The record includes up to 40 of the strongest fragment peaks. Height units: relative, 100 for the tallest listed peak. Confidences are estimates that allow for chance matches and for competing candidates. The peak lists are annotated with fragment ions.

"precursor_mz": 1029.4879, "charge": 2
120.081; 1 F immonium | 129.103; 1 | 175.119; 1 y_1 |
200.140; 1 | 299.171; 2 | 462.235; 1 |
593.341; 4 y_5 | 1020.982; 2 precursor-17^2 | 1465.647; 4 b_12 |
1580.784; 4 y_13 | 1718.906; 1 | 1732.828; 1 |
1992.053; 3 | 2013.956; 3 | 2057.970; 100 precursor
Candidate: FTNDRNEC(cam)IVTDFTIGR, 60%; alternatively other, 40%
Neutral mass: 2056.961 Da

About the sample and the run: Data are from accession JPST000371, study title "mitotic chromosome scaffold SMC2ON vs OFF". Sample from Gallus gallus. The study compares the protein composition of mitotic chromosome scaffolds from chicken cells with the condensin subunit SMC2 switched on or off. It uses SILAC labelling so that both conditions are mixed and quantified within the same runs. Protease used: trypsin. Data were collected on LTQ Orbitrap Velos.